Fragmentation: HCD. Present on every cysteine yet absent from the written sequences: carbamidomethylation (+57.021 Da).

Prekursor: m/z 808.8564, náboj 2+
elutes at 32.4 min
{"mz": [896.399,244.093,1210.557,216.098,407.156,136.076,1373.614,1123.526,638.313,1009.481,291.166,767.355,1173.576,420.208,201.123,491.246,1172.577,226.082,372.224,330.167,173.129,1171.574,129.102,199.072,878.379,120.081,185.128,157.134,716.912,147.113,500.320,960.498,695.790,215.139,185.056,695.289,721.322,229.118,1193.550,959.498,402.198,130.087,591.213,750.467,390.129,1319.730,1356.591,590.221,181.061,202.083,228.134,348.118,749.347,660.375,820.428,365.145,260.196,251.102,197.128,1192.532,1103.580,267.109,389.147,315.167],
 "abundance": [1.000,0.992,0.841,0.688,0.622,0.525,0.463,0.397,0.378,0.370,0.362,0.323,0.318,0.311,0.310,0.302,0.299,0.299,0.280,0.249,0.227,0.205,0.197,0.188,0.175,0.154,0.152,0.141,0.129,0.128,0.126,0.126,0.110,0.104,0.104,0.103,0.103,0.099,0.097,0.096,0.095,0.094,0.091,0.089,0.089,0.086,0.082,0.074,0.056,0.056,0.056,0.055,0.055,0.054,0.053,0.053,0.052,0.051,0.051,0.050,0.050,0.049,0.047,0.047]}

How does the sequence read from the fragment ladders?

The neutral mass calculated from the precursor m/z 808.8564 and charge 2+ is 1615.698 Da.

y series, C-terminal end first, starting from the mass of water plus a proton (19.018):
y1 147.113: +128.095 = K
y3 291.166: +144.053 = a gap consistent with G + S
y4 420.208: +129.042 = E
y5 491.246: +71.038 = A
y6 638.313: +147.067 = F
y7 767.355: +129.042 = E
y8 896.399: +129.044 = E
y9 1009.481: +113.082 = L/I
y10 1123.526: +114.045 = N
y11 1210.557: +87.031 = S
y12 1373.614: +163.057 = Y
Step from the final y ion to the whole peptide (MH+): 243.09 = a gap consistent with D + Q, or E + N, or G + W

With a proton (1.007) as the starting point, the b ladder from the N-terminus reads:
b2 244.093: +243.086 = a gap consistent with D + Q, or E + N, or G + W
b3 407.156: +163.063 = Y

Partial sequence: [gap 243.086]YSNLEEFAE[gap 144.053]K. Each L may be isoleucine.

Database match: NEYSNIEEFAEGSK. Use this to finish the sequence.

243.086 = NE (calculated 243.086)
144.053 = GS (calculated 144.053)
The peptide's calculated mass is 1615.700 Da.

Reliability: 99%
What each peak is: 120.081 = imm F; 129.102 = y1-H2O+; 130.087 = y1-NH3+; 136.076 = imm Y; 147.113 = y1+; 202.083 = internal SN; 216.098 = a2+; 226.082 = b2-H2O+; 228.134 = internal NI; 244.093 = b2+; 251.102 = internal YS; 291.166 = y3+; 315.167 = internal SNI; 365.145 = internal YSN; 389.147 = b3-H2O+; 390.129 = b3-NH3+; 402.198 = y4-H2O+; 407.156 = b3+; 420.208 = y4+; 491.246 = y5+; 590.221 = b5-H2O+; 638.313 = y6+; 749.347 = y7-H2O+; 767.355 = y7+; 896.399 = y8+; 1009.481 = y9+; 1123.526 = y10+; 1210.557 = y11+; 1356.591 = y12-NH3+; 1373.614 = y12+